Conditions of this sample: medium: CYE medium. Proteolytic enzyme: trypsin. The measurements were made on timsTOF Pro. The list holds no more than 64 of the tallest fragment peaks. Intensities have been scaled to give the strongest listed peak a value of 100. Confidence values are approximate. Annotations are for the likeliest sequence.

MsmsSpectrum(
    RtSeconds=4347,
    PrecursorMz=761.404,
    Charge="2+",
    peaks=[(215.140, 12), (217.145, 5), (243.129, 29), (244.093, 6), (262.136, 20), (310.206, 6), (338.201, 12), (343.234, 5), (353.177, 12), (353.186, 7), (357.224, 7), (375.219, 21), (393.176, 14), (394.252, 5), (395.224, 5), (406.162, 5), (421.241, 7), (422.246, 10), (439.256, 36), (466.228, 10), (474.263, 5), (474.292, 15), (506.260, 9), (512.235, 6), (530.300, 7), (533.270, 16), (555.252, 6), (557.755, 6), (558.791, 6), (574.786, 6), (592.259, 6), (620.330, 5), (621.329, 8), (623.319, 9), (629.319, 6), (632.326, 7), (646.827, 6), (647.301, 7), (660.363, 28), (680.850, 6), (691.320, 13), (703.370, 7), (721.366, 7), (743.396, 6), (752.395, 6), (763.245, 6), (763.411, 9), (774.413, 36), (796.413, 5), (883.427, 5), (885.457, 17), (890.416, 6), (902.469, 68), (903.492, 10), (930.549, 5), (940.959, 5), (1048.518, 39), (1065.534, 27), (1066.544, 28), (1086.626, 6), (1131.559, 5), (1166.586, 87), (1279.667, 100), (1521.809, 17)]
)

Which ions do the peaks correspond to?
  215.14 a2+
  243.13 b2+
  262.14 y2+
  338.20 b3-H2O+
  375.22 y3+
  393.18 int. TYQ
  439.26 b4-H2O+
  474.29 y4+
  506.26 int. LTYQ
  533.27 y8++
  574.79 y9-H2O++
  620.33 b5+
  660.36 y5+
  752.40 precursor-H2O++
  774.41 y6+
  885.46 y7-NH3+
  902.47 y7+
  1048.52 b8+
  1065.53 y8+
  1066.54 y8+ M+1
  1166.59 y9+
  1279.67 y10+

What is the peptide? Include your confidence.
1) ELLTYQNWVIDK	very strong, 99%

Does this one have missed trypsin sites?
No site was missed.

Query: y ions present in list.
y2, y3, y4, y5, y6, y7, y8, y9 and y10.

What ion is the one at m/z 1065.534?
For m/z 1065.534, the assignment is y8+: the last 8 residues (YQNWVIDK), charge 1+.